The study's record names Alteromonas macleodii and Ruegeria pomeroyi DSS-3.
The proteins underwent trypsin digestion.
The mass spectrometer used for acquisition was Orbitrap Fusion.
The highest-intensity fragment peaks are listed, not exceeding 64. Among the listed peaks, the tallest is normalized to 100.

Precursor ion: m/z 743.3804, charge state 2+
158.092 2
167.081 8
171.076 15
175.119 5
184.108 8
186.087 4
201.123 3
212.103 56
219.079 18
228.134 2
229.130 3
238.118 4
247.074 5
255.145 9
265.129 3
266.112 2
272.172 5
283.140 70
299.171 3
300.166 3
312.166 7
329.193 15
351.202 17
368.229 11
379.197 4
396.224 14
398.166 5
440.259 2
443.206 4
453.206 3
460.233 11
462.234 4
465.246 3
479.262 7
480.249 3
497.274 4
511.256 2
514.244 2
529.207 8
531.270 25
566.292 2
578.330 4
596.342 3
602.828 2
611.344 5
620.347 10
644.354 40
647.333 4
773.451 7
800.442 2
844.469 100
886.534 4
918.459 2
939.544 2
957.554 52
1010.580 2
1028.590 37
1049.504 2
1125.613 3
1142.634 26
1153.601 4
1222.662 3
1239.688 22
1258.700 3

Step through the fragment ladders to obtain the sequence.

The precursor at m/z 743.3804, charge 2+, has a neutral mass of 1484.746 Da.

The y ladder begins at 19.018 (water plus a proton) and is read from the C-terminus:
y1 175.119: +156.101 = R
y2 272.172: +97.053 = P
y3 329.193: +57.021 = G
y4 460.233: +131.040 = M
y5 531.270: +71.037 = A
y6 644.354: +113.084 = L/I
y8 844.469: +200.115 = possibly L/I + S, or T + V (order not shown)
y9 957.554: +113.085 = L/I
y10 1028.590: +71.036 = A
y11 1142.634: +114.044 = N
y12 1239.688: +97.054 = P
MH+ minus the last y ion: 246.07 = possibly D + M (order not shown)

The b-ion series, read from the N-terminus, with a start of 1.007 (one proton):
b2 247.074: +246.067 = possibly D + M (order not shown)
b(n) 529.207: +282.133 = a gap, not read here

These singly charged ions give only part of the sequence: (246.067 Da)PNAL(200.115 Da)LAMGPR. Each L may be isoleucine.

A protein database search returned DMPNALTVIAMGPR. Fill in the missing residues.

- DM: calculated 246.067, observed 246.067
- TV: calculated 200.116, observed 200.115
Its calculated mass is 1484.748 Da, and the precursor gives 1484.746.

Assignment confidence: 0.99
Fragment ions: 158.092 = y1-17; 175.119 = y1; 184.108 = int. PN-28; 186.087 = int. NA; 201.123 = int. TV; 212.103 = int. PN; 219.079 = a2; 247.074 = b2; 255.145 = y2-17; 272.172 = y2; 283.140 = int. PNA; 299.171 = int. NAL; 312.166 = y3-17; 329.193 = y3; 396.224 = int. PNAL; 443.206 = y4-17; 460.233 = y4; 497.274 = int. PNALT; 514.244 = y5-17; 529.207 = b5; 531.270 = y5; 596.342 = int. PNALTV; 611.344 = y12-18^2; 620.347 = y12^2; 644.354 = y6; 844.469 = y8; 939.544 = y9-18; 957.554 = y9; 1010.580 = y10-18; 1028.590 = y10; 1125.613 = y11-17; 1142.634 = y11; 1222.662 = y12-17; 1239.688 = y12